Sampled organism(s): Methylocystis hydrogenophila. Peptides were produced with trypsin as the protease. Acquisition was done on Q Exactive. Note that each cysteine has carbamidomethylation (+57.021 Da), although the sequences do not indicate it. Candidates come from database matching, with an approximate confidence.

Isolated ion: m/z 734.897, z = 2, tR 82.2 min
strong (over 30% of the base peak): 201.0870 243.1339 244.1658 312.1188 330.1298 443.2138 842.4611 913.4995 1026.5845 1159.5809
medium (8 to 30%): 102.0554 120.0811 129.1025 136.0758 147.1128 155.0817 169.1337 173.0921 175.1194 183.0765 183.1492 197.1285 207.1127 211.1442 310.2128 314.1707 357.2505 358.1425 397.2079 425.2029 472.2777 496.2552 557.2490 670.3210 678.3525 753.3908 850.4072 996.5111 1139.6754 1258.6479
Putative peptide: LPVYGSVVSAWYK 99%
Calculated mass: 1467.7762 Da | Matched intensity: 21% | Bonds covered: 7 of 12 | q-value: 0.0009 | Stretches of unproven order: G5-V7, V8-A10, W11-Y12
Peak labels:
- y10, 1159.5809
- b2, 211.1442
- y9, 996.5111
- imm(Y), 136.0758
- a2, 183.1492
- y12++, 678.3525
- y1, 147.1128
- y11, 1258.6479
- y1-H2O, 129.1025
- b3, 310.2128
- y6, 753.3908
- y3, 496.2552